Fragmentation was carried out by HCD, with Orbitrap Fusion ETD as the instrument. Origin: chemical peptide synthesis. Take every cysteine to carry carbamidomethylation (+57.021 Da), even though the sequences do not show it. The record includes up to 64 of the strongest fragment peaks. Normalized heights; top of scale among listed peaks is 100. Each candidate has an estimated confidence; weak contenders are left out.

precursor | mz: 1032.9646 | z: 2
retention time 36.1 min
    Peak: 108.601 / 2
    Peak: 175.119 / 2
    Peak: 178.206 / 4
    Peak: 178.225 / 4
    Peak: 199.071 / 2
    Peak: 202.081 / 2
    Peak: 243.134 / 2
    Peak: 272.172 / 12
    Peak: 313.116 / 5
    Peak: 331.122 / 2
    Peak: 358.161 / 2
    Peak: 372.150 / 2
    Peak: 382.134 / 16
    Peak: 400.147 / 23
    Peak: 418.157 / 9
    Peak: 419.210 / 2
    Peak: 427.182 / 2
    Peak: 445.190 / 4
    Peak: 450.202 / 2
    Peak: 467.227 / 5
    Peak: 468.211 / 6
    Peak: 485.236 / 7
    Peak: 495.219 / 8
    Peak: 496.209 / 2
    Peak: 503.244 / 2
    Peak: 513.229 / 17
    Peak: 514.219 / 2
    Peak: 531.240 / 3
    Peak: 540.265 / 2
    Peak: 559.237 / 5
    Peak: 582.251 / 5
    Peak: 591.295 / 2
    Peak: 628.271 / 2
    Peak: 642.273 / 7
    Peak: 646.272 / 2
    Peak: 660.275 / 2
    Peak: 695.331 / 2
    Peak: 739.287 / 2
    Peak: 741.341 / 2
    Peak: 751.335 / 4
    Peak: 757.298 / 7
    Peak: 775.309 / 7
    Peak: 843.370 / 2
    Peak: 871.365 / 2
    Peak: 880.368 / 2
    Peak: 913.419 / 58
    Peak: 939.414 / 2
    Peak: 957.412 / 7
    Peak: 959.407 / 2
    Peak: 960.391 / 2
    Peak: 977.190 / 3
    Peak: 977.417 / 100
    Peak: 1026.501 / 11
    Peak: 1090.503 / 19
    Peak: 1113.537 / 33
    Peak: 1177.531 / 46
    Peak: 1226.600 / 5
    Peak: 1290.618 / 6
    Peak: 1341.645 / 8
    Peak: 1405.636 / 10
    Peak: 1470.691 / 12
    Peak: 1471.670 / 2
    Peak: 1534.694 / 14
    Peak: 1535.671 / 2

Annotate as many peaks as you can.
y1+ (175.119), y2+ (272.172), y3+ (419.210), y5+ (591.295), y6+ (751.335), y7+ (880.368), y8+ (977.417), y9+ (1090.503), y10+ (1177.531), y11+ (1290.618), y12+ (1405.636), y13+ (1534.694), b3+ (331.122), b4+ (418.157), b5+ (531.240), b6+ (660.275), b7+ (775.309), y8-CH4SO+ (913.419), y8-H2O+ (959.407), y8-NH3+ (960.391), y9-CH4SO+ (1026.501), y10-CH4SO+ (1113.537), y12-CH4SO+ (1341.645), y13-CH4SO+ (1470.691), b2-H2O+ (199.071), b3-H2O+ (313.116), b4-H2O+ (400.147), b5-H2O+ (513.229), b5-NH3+ (514.219), b6-H2O+ (642.273), b7-H2O+ (757.298), b8-NH3+ (871.365), b9-H2O+ (957.412), a5+ (503.244), internal-NS (202.081), internal-IE (243.134), internal-IED (358.161), internal-SIED (445.190), y13-CH4SO+ isotope (1471.670)

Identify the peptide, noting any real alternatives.
SENSIEDISLPECTAM(+15.99)PR
Conf.: high

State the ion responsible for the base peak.
m/z 977.417 is y8+: the last 8 residues (PECTAMPR), charge 1+.

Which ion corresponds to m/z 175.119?
Ion: y1+. m/z: 175.119. Corresponds to the last residue (R), charge 1+.

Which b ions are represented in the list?
b3, b4, b5, b6 and b7.

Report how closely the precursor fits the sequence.
Taking 1032.9643 as the calculated m/z, the error equals +0.3 ppm.